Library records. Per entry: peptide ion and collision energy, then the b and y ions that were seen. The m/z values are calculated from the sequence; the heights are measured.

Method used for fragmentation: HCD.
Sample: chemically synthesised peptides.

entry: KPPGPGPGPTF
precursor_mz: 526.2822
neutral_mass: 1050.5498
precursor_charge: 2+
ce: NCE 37
x: [166.086, 226.155, 267.134, 267.655, 316.182, 323.208, 344.692, 364.187, 380.229, 393.219, 443.743, 477.282, 518.261, 534.303, 575.282, 631.356, 672.335, 688.378, 729.357, 785.430, 826.409, 886.478, 923.462]
I: [580, 390, 110, 30, 50, 50, 120, 210, 100, 60, 40, 30, 190, 280, 70, 50, 180, 1000, 130, 20, 280, 270, 110]
ann: ["y1", "b2", "y2", "b6^2", "b7^2", "b3", "b8^2", "y3", "b4", "b9^2", "b10^2", "b5", "y5", "b6", "y6", "b7", "y7", "b8", "y8", "b9", "y9", "b10", "y10"]

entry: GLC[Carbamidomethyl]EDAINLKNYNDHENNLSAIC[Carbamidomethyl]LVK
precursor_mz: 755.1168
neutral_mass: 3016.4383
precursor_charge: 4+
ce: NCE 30
x: [147.113, 171.113, 246.181, 331.143, 359.265, 519.296, 632.380, 646.250, 678.002, 699.364, 703.417, 753.711, 759.334, 772.350, 790.449, 813.899, 815.085, 853.427, 895.431, 896.441, 903.533, 949.785, 952.452, 1016.499, 1073.042, 1130.063, 1131.619, 1186.605, 1260.662, 1279.637, 1397.721]
I: [327, 615, 250, 385, 115, 365, 192, 19, 38, 250, 269, 173, 19, 38, 904, 96, 308, 500, 115, 789, 212, 1000, 461, 327, 135, 289, 308, 96, 135, 77, 38]
ann: ["y1", "b2", "y2", "b3", "y3", "y4", "y5", "b6", "y17^3", "y12^2", "y6", "y19^3", "b7", "b20^3", "y7", "y14^2", "y21^3", "y22^3", "y15^2", "y23^3", "y8", "y24^3", "y16^2", "y17^2", "y18^2", "y19^2", "y10", "y20^2", "y11", "y22^2", "y12"]

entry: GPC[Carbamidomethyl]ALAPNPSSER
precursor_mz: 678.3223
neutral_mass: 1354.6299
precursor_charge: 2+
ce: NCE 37
x: [155.081, 175.119, 304.162, 315.112, 386.149, 499.233, 570.270, 575.278, 689.321, 786.374, 857.411, 970.495, 1041.532, 1201.563]
I: [80, 140, 10, 270, 120, 50, 20, 120, 40, 1000, 570, 330, 230, 120]
ann: ["b2", "y1", "y2", "b3", "b4", "b5", "b6", "y5", "y6", "y7", "y8", "y9", "y10", "y11"]

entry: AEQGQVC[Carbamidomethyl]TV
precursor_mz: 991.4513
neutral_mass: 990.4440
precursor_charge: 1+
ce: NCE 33
x: [201.087, 329.146, 379.165, 386.167, 514.226, 613.294]
I: [622, 1000, 771, 567, 878, 595]
ann: ["b2", "b3", "y3", "b4", "b5", "b6"]

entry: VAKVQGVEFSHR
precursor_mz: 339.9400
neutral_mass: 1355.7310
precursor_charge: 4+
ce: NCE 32
x: [156.593, 171.113, 175.119, 200.109, 273.643, 299.208, 312.178, 338.164, 387.698, 399.210, 416.209, 480.238, 523.287, 529.773, 546.278, 583.356, 593.820, 675.321, 774.389, 831.411, 959.469]
I: [80, 50, 700, 110, 140, 100, 330, 60, 30, 1000, 60, 20, 10, 40, 930, 100, 20, 730, 70, 390, 40]
ann: ["y2^2", "b2", "y1", "y3^2", "y4^2", "b3", "y2", "y5^2", "y6^2", "y3", "y7^2", "y8^2", "b10^2", "y9^2", "y4", "b6", "y10^2", "y5", "y6", "y7", "y8"]

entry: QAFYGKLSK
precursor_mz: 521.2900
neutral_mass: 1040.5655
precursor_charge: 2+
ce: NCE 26
x: [147.113, 200.103, 234.145, 347.171, 347.229, 348.208, 421.742, 448.237, 457.261, 475.324, 510.235, 532.345, 695.409, 842.477, 895.467, 913.514]
I: [200, 420, 280, 220, 160, 150, 310, 80, 80, 30, 20, 820, 660, 1000, 120, 220]
ann: ["y1", "b2", "y2", "b3", "y3", "y6^2", "y7^2", "b8^2", "y8^2", "y4", "b4", "y5", "y6", "y7", "b8", "y8"]

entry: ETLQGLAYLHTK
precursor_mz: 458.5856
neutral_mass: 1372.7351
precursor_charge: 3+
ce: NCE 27
x: [147.113, 231.098, 248.160, 249.655, 331.187, 366.706, 385.219, 423.248, 451.758, 498.303, 515.788, 529.262, 572.330, 622.854, 642.346, 661.367, 732.404, 845.488, 902.509, 1030.568]
I: [86, 86, 229, 29, 186, 471, 357, 143, 914, 514, 271, 100, 171, 29, 14, 743, 1000, 71, 257, 14]
ann: ["y1", "b2", "y2", "y4^2", "y5^2", "y6^2", "y3", "y7^2", "y8^2", "y4", "y9^2", "b5", "y10^2", "y11^2", "b6", "y5", "y6", "y7", "y8", "y9"]

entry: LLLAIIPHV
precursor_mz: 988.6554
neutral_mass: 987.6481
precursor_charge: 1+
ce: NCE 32
x: [227.175, 255.145, 340.259, 352.198, 411.297, 465.282, 524.381, 578.366, 637.465, 649.403, 871.576]
I: [90, 230, 150, 1000, 700, 100, 360, 20, 40, 10, 10]
ann: ["b2", "y2", "b3", "y3", "b4", "y4", "b5", "y5", "b6", "y6", "b8"]

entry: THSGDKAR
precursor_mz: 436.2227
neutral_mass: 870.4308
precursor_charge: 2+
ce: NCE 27
x: [175.119, 239.114, 326.146, 374.251, 385.699, 498.194, 546.299, 633.331]
I: [50, 570, 70, 140, 380, 30, 170, 1000]
ann: ["y1", "b2", "b3", "y3", "y7^2", "b5", "y5", "y6"]

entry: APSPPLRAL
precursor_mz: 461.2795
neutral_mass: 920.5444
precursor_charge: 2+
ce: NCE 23
x: [132.102, 169.097, 256.129, 285.192, 333.719, 353.182, 359.240, 360.214, 377.235, 395.732, 425.761, 472.324, 569.377, 666.430, 753.462, 850.515]
I: [10, 300, 280, 40, 1000, 40, 10, 20, 270, 20, 740, 20, 390, 610, 670, 30]
ann: ["y1", "b2", "b3", "y5^2", "y6^2", "b4", "y3", "b7^2", "y7^2", "b8^2", "y8^2", "y4", "y5", "y6", "y7", "y8"]

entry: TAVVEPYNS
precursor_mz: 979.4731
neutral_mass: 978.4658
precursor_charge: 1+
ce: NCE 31
x: [173.092, 220.093, 272.160, 371.229, 383.156, 480.209, 500.271, 609.251]
I: [140, 190, 420, 140, 70, 1000, 70, 50]
ann: ["b2", "y2", "b3", "b4", "y3", "y4", "b5", "y5"]

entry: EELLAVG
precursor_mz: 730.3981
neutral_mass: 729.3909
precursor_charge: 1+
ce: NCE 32
x: [175.108, 259.092, 372.177, 485.261, 556.298, 655.366]
I: [90, 1000, 1000, 180, 180, 110]
ann: ["y2", "b2", "b3", "b4", "b5", "b6"]

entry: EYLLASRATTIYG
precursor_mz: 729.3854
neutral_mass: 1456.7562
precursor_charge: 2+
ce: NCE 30
x: [239.103, 293.113, 352.187, 406.197, 503.272, 519.281, 554.282, 590.318, 781.420, 833.452, 868.452, 904.489, 939.489, 1005.536, 1052.573, 1106.584, 1165.658, 1219.668]
I: [1000, 560, 40, 270, 60, 40, 20, 20, 40, 60, 230, 60, 460, 130, 340, 410, 160, 600]
ann: ["y2", "b2", "y3", "b3", "b9^2", "b4", "y5", "b5", "y7", "b7", "y8", "b8", "y9", "b9", "y10", "b10", "y11", "b11"]